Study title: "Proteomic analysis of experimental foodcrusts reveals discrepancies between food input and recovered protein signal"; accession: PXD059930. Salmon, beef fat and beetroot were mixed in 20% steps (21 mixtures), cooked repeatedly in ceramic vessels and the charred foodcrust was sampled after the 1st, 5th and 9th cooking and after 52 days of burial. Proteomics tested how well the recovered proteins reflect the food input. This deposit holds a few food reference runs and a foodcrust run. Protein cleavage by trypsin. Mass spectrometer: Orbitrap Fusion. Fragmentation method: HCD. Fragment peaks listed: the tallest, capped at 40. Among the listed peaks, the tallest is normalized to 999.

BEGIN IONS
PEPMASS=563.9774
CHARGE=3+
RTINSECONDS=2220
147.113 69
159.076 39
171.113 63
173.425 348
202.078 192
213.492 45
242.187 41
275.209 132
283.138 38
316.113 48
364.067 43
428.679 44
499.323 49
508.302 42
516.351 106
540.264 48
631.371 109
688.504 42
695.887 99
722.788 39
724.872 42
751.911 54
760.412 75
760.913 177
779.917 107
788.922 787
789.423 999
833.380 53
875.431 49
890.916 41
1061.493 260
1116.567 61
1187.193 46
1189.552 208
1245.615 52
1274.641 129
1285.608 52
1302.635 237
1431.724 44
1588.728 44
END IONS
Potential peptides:
* IGEEFVRDLDQLKK (0.98)
Molecular formula: C75H124N20O24; Precursor error: +0.4 ppm; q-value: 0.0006; From protein: Alpha-1,4 glucan phosphorylase (pygma, B5DG55); Protein positions: 508-521; Organism: Salmo salar; Neutral mass: 1688.910 Da; Stretches of unproven order: E4-V6, R7-D10
Ions assigned:
y1+ +K: 147.11
y2+ +K: 275.21
y4+ +QL: 516.35
y8++: 508.30
y11++ +EFV: 695.89
y12++ +E: 760.41
y13++ +G: 788.92
b2+ +IG: 171.11
b11+: 1302.64
y4-NH3+: 499.32
y13-H2O++: 779.92
b11-NH3+: 1285.61
a11+: 1274.64
GEE internal: 316.11
y13++ iso1: 789.42